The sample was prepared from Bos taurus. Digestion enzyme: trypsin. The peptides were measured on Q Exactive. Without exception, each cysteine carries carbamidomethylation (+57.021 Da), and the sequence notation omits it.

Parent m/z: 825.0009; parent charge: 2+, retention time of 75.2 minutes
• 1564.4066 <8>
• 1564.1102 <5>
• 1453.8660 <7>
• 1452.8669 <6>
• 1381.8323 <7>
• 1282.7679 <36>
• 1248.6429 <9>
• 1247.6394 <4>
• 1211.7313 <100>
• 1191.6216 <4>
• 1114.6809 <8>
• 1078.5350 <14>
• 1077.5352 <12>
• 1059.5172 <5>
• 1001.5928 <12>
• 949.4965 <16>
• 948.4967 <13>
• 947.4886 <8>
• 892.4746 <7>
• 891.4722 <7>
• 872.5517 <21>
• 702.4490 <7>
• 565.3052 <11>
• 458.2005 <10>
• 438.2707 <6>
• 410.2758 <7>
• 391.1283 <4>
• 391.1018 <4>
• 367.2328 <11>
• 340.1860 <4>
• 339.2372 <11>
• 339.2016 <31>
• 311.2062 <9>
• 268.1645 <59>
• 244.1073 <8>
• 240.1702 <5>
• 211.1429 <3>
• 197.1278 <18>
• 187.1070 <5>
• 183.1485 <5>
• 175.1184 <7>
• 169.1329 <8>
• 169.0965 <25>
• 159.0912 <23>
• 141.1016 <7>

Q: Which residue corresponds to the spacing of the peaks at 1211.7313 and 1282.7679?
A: The step is 71.0366; alanine (A) has residue mass 71.0371 and matches it.

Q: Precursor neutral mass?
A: 1647.987 Da; that is (m/z − 1.00728) times 2.

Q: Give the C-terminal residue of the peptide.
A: R = arginine.

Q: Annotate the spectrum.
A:
PA-CO internal	141.10
PA internal	169.10
a2	169.13
y1	175.12
PL-CO internal	183.15
b2	197.13
PL internal	211.14
a3	240.17
b3	268.16
PAVA internal	339.20
a4	339.24
PLE internal	340.19
b4	367.23
a5	410.28
b5	438.27
y6	702.45
y8	872.55
y9	1001.59
y10	1114.68
y11	1211.73
y12	1282.77
y13	1381.83
y14	1452.87
y14 M+1	1453.87

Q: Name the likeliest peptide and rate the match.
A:
1) VPAVAPLEGLTVTLLR [0.99]

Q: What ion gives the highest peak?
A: The m/z 1211.7313 peak is y11, meaning the last 11 residues (PLEGLTVTLLR), charge 1+.